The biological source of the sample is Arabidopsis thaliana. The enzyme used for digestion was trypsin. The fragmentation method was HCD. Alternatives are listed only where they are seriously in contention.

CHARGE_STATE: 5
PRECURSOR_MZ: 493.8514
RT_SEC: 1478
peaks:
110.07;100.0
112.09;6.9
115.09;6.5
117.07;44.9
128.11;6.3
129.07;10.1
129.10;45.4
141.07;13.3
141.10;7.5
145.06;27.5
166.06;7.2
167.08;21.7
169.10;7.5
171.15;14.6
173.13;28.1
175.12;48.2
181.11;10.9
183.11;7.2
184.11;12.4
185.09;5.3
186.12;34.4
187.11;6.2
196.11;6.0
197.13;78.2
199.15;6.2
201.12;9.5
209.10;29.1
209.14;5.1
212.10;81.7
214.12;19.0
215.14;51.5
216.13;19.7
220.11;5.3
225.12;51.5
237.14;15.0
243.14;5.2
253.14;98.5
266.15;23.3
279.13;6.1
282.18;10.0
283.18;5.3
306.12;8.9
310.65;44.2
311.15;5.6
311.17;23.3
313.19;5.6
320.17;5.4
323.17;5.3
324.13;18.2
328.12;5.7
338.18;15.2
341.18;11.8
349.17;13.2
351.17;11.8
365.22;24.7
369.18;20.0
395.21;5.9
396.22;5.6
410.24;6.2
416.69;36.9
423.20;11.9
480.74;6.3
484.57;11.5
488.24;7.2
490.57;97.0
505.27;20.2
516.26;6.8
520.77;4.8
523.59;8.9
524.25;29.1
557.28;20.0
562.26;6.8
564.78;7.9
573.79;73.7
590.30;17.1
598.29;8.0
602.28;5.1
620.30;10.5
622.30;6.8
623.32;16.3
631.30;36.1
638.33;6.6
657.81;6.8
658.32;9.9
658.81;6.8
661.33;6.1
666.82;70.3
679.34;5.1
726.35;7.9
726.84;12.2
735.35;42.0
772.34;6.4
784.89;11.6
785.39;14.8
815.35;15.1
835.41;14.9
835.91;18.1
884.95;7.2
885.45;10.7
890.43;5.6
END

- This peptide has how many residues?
  Number of residues: 22.

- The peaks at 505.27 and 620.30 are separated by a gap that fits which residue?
  The observed gap, 115.03, agrees with the residue mass of aspartate (D), 115.03.

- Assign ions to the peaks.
  175.12 = y1, 505.27 = y3, 253.14 = y3^2, 620.30 = y4, 310.65 = y4^2, 416.69 = y6^2, 480.74 = y7^2, 524.25 = y8^2, 573.79 = y9^2, 631.30 = y10^2, 666.82 = y11^2, 735.35 = y12^2, 490.57 = y12^3, 784.89 = y13^2, 523.59 = y13^3, 835.41 = y14^2, 557.28 = y14^3, 884.95 = y15^2, 590.30 = y15^3, 623.32 = y16^3, 661.33 = y17^3, 243.14 = b2, 598.29 = b6, 488.24 = y3-NH3, 602.28 = y4-H2O, 815.35 = y6-NH3, 564.78 = y9-H2O^2, 622.30 = y10-H2O^2, 657.81 = y11-H2O^2, 726.35 = y12-H2O^2, 726.84 = y12-NH3^2, 225.12 = b2-H2O, 369.18 = b4-H2O, 679.34 = b7-H2O, 215.14 = a2, 117.07 = internal-GS-CO, 145.06 = internal-GS, 167.08 = internal-SP-H2O, 169.10 = internal-VS-H2O, 171.15 = internal-VV-CO, 173.13 = internal-VT-CO, 181.11 = internal-HA-CO, 183.11 = internal-VT-H2O, 184.11 = internal-PN-CO, 185.09 = internal-SP, 186.12 = internal-NV-CO, 187.11 = internal-VS, 199.15 = internal-VV, 201.12 = internal-VT, 209.10 = internal-HA, 209.14 = internal-VH-CO, 212.10 = internal-PN, 214.12 = internal-NV, 216.13 = internal-SK, 237.14 = internal-VH, 311.17 = internal-PNV, 313.19 = internal-NVV, 320.17 = internal-TVH-H2O, 324.13 = internal-HAD, 328.12 = internal-PDD, 338.18 = internal-TVH, 341.18 = internal-KPD, 410.24 = internal-PNVV, 423.20 = internal-VHAD, 110.07 = H immonium, 112.09 = R-NH3 immonium, 658.32 = y11-H2O^2 iso1, 785.39 = y13^2 iso1, 835.91 = y14^2 iso1, 885.45 = y15^2 iso1

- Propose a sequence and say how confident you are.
  ELGSPNVVTVHADVSKPDDC(cam)R(me)R
Certainty: strong, 90%

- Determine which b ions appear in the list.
  b2 and b6.

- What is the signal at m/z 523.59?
  m/z 523.59 is assigned as y13^3, that is, the last 13 residues (VHADVSKPDDCRR), charge 3+.

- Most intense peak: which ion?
  m/z 110.07 is labelled H immonium, which refers to the immonium ion of histidine.

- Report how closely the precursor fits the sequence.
  The calculated value is m/z 493.8499, and the resulting error is +3.1 ppm.